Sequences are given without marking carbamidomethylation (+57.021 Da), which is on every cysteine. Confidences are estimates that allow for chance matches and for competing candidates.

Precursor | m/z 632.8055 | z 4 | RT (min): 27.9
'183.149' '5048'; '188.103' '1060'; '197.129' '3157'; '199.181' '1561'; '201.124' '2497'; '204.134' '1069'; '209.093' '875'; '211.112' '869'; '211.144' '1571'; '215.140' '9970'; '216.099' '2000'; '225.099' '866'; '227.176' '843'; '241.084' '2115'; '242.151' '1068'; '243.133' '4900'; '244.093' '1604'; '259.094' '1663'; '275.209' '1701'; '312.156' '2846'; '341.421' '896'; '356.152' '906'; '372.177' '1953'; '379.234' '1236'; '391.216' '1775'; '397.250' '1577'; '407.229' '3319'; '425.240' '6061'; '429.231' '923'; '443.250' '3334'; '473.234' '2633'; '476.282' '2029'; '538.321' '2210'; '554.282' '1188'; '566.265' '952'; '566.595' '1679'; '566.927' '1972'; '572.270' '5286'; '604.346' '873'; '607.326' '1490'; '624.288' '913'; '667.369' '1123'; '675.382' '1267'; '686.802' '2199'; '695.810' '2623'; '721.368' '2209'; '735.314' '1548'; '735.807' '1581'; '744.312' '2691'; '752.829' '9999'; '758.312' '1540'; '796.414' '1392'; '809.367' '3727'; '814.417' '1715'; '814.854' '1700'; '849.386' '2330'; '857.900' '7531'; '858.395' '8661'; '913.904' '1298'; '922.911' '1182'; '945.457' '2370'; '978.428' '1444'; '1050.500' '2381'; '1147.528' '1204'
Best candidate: EISLLEEPLNENSDSHNMSNKK (0.99)
Precursor error: +2.7 ppm | Explained intensity: 76% | Measured neutral mass: 2527.193 Da | Order taken from the database: E1-I2, S3-L4, L5-E7, E11-N12, S13-D14, S15-H16, S19-N20
Peak labels:
  275.209 y2
  476.282 y4
  607.326 y5
  721.368 y6
  945.457 y8
  473.234 y8^2
  1147.528 y10
  695.810 y12^2
  752.829 y13^2
  809.367 y14^2
  857.900 y15^2
  572.270 y15^3
  243.133 b2
  443.250 b4
  814.417 b7
  686.802 y12-H2O^2
  744.312 y13-NH3^2
  849.386 y15-NH3^2
  913.904 y16-NH3^2
  978.428 y17-NH3^2
  312.156 b3-H2O
  425.240 b4-H2O
  538.321 b5-H2O
  667.369 b6-H2O
  796.414 b7-H2O
  215.140 a2
  183.149 int PL-CO
  199.181 int LL-CO
  201.124 int IS
  211.144 int PL
  216.099 int NE-CO
  225.099 int SH
  227.176 int LL
  241.084 int EE-H2O
  244.093 int NE
  259.094 int EE
  372.177 int LEE
  858.395 y15^2 13C

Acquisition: The digesting enzyme was trypsin. Ions fragmented via HCD.